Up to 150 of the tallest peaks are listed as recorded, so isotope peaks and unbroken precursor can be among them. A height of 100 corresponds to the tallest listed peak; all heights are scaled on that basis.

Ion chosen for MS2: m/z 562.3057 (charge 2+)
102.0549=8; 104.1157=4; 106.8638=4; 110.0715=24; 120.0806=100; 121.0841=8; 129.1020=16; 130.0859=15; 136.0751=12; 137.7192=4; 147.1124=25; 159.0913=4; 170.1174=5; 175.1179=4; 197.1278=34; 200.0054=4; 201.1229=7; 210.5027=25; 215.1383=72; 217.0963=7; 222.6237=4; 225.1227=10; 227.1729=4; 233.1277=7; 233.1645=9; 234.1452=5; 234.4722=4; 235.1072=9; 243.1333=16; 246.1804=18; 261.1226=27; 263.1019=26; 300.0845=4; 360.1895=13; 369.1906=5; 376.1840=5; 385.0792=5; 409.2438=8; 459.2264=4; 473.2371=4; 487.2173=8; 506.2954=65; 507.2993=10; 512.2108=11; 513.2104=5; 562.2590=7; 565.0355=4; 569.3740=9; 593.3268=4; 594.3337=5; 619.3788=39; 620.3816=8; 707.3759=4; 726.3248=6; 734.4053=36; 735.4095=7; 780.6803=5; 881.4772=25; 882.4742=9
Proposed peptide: ELFDLPYVK
P(correct): 99%
Formula: C55H82N10O15
Calculated mass: 1122.5961 Da
Error: +0.7 ppm
Matched intensity: 72%
Bond coverage: 7 of 8
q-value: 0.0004
From protein: Serine/threonine kinase-like domain-containing protein STKLD1 (LOC116294856, A0A6P8I0I4)
Measured neutral mass: 1122.597 Da
Order taken from the database: E1-L2
Annotated peaks: 102.0549 -> a1 | 120.0806 -> imm. F | 121.0841 -> imm. F M+1 | 129.1020 -> y1-H2O | 130.0859 -> y1-NH3 | 136.0751 -> imm. Y | 147.1124 -> y1 | 215.1383 -> a2 | 225.1227 -> b2-H2O | 233.1277 -> internal PY-CO | 235.1072 -> internal FD-CO | 243.1333 -> b2 | 246.1804 -> y2 | 261.1226 -> internal PY | 263.1019 -> internal FD | 360.1895 -> internal PYV | 376.1840 -> internal LFD | 409.2438 -> y3 | 473.2371 -> internal FDLP | 487.2173 -> b4-H2O | 506.2954 -> y4 | 507.2993 -> y4 M+1 | 619.3788 -> y5 | 620.3816 -> y5 M+1 | 734.4053 -> y6 | 735.4095 -> y6 M+1 | 881.4772 -> y7 | 882.4742 -> y7 M+1

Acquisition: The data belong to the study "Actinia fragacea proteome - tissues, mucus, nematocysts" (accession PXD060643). The biological source of the sample is Actinia fragacea. Experimental condition: material: nematocysts; extract: SDT buffer protein extract, trypsin digest. Proteolysis was carried out with trypsin. Spectra were acquired on Q Exactive HF.